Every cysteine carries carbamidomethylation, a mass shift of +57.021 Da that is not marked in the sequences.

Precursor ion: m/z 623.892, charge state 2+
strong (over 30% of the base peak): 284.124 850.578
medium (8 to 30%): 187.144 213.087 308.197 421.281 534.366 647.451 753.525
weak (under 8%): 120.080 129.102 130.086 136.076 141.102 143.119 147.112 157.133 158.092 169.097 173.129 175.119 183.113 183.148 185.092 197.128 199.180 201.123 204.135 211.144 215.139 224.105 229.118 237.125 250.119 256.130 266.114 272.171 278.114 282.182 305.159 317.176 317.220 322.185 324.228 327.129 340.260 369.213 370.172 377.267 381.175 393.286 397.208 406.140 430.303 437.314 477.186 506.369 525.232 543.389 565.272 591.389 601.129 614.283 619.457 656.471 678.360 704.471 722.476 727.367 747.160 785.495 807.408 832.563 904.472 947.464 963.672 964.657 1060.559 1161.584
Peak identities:
y8+ 850.58
b3+ 284.12
int PPIIL 534.37
int PPIILI 647.45
b2+ 213.09
int IPPI 421.28
y7+ 753.53
int IPP 308.20
b3-H2O+ 266.11
b4+ 397.21
y1-H2O+ 129.10
a4+ 369.21
a2+ 185.09
int PA 169.10
a3+ 256.13
int PIIL 437.31
y1+ 147.11
int PAI 282.18
int IP 211.14
int PII 324.23
y5+ 543.39
y4+ 430.30
int IP-CO 183.15
y7++ 377.27
int PA-CO 141.10
y2+ 204.14
y9+ 963.67
y3+ 317.22
y1-NH3+ 130.09
y6+ 656.47
int IIL 340.26
Possible identities:
* DPAIPPIILIGK (confident)
Modified residues: none | Theoretical neutral mass: 1245.7697 Da | Matched intensity: 73% | Bonds covered: 10 of 11 | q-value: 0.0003 | Observed mass: 1245.769 Da | Peptide ends: one end was not made by the enzyme | Order not fixed by the main ion series: D1-P2

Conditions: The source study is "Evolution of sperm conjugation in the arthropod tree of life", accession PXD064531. Experimental condition: organism: Cuerna striata; material: spermatostyles (pooled from several males); extract: SDS-PAGE gel slice, in-gel tryptic digest; fraction: gel slice 2. The digestion used trypsin. Recorded on Orbitrap Fusion Lumos.